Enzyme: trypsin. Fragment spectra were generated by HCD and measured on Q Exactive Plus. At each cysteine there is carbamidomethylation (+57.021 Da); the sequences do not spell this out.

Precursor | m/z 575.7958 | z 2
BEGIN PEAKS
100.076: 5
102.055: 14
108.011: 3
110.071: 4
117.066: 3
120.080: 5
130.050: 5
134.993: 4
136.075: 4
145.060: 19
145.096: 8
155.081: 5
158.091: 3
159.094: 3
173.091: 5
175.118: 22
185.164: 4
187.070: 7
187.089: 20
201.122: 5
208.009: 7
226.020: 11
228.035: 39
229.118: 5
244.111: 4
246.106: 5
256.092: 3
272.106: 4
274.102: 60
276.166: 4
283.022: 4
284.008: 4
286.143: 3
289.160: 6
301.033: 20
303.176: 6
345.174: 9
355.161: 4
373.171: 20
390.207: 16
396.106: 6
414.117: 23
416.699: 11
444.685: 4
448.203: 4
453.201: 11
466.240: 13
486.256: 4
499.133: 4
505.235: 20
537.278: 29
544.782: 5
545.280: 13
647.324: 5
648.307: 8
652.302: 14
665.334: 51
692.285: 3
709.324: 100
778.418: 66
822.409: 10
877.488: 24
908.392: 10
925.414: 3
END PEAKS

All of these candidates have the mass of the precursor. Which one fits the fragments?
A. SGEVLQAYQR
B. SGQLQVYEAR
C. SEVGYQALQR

Option A.

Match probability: 0.99
What each peak is: immonium E = 102.055; a2 = 117.066; immonium Y = 136.075; b2 = 145.060; y1-NH3 = 158.091; y1 = 175.118; internal GE = 187.070; internal EV-CO = 201.122; internal EV = 229.118; a3 = 246.106; b3-H2O = 256.092; b3 = 274.102; y2 = 303.176; a4 = 345.174; b4-H2O = 355.161; b4 = 373.171; y3 = 466.240; b5 = 486.256; y4 = 537.278; y5-NH3 = 648.307; y5 = 665.334; y6 = 778.418; y7 = 877.488